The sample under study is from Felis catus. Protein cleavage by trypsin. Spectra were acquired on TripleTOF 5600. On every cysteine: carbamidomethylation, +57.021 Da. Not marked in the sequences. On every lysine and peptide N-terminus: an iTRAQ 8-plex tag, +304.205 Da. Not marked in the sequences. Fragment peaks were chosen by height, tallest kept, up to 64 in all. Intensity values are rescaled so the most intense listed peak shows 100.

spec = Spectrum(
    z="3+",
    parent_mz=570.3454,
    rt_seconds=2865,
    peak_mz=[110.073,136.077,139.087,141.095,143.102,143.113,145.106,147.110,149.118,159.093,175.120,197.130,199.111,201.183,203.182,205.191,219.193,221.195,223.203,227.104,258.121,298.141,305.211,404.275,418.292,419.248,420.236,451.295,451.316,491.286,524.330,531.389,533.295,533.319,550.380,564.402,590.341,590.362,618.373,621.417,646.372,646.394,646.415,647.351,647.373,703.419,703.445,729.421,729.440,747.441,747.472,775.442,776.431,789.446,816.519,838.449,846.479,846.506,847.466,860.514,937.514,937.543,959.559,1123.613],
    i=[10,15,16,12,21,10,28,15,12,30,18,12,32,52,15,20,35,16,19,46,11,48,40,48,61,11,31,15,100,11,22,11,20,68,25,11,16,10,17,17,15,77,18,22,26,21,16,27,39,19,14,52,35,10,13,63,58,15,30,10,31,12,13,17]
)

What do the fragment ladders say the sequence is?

Precursor m/z 570.3454, charge 3+, neutral mass 1708.014 Da.

y ladder as read from the C-terminus, with water plus a proton (19.018) as the base:
y1 451.316: +432.298 = K(+304.21)
y2 550.380: +99.064 = V
y3 621.417: +71.037 = A
Step from the final y ion to the whole peptide (MH+): 1087.60 = an open gap

Reading the b ions from the N-terminus, with a proton (1.007) as the start:
b1 418.292: +417.285 = L/I with the terminal +304.21
b3 646.394: +228.102 = a gap that fits D + L/I, or E + V, or M + P, or N + N (order open)
b4 775.442: +129.048 = E
b5 846.479: +71.037 = A
b6 959.559: +113.080 = L/I

b 959.559 plus y 621.417 differs from the neutral mass plus two protons by 129.05 = E

These singly charged ions give only part of the sequence: L[228.102]EALEAVK. I and L are not distinguished.

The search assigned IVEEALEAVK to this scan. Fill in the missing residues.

Gap 228.102 -> VE (228.111)
Calculated mass 1708.023 Da; observed 1708.014 Da.

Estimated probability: 0.98
Labelled peaks: 305.211: whole tag, 418.292: b1, 451.316: y1, 550.380: y2, 621.417: y3, 646.372: y9(2+), 646.394: b3, 775.442: b4, 846.479: b5, 846.506: y5-17, 959.559: b6